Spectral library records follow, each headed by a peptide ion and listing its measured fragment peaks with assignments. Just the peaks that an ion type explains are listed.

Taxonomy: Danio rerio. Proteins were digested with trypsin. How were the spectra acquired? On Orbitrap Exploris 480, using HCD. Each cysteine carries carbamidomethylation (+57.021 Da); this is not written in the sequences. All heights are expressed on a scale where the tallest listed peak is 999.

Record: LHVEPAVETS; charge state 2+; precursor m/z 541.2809
110.071 [218] imm H
189.087 [291] y2-H2O
207.098 [736] y2
251.151 [569] b2
298.141 [275] internal EPA
318.130 [115] y3-H2O
350.219 [438] b3
366.176 [103] internal HVE
397.206 [160] internal VEPA
479.263 [668] b4
647.352 [999] b6
746.420 [647] b7
875.463 [520] b8
Confidence: very high, 99%

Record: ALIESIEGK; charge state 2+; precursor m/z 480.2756
129.103 [448] y1-H2O
130.087 [83] y1-NH3
147.113 [307] y1
157.134 [999] a2
185.129 [487] b2
187.108 [185] y2-NH3
204.135 [268] y2
312.157 [92] internal IES-H2O
315.167 [164] y3-H2O
330.165 [153] internal IES
333.178 [200] y3
533.293 [489] y5
644.324 [156] y6-H2O
662.338 [733] y6
775.421 [782] y7
Confidence: very high, 99%

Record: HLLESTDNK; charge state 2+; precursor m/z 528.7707
110.071 [999] imm H
129.102 [517] y1-H2O
130.086 [83] y1-NH3
147.113 [156] y1
189.088 [20] internal ST
199.181 [36] internal LL-CO
223.156 [681] a2
227.177 [33] internal LL
244.130 [106] y2-NH3
251.151 [763] b2
261.156 [378] y2
346.224 [193] b3-H2O
359.156 [37] y3-NH3
364.235 [120] b3
376.184 [72] y3
465.282 [22] a4
477.230 [57] y4
493.278 [147] b4
519.767 [41] parent-H2O^2
546.248 [49] y5-H2O
562.300 [45] b5-H2O
564.263 [160] y5
580.309 [52] b5
663.349 [50] b6-H2O
675.294 [42] y6-H2O
676.282 [28] y6-NH3
681.353 [24] b6
693.305 [149] y6
778.369 [56] b7-H2O
788.386 [43] y7-H2O
789.366 [57] y7-NH3
796.385 [251] b7
806.391 [588] y7
882.430 [19] a8
893.408 [18] b8-NH3
901.463 [29] y8-H2O
902.455 [32] y8-NH3
910.428 [50] b8
919.474 [284] y8
Confidence: very high, 99%

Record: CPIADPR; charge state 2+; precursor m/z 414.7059
133.043 [77] a1
175.119 [149] y1
230.094 [30] a2
254.161 [24] y2-H2O
255.146 [39] y2-NH3
258.091 [40] b2
272.172 [999] y2
371.175 [143] b3
442.210 [31] b4
458.235 [35] y4
539.227 [68] b5-H2O
557.237 [107] b5
571.321 [43] y5
668.373 [50] y6
Confidence: very high, 99%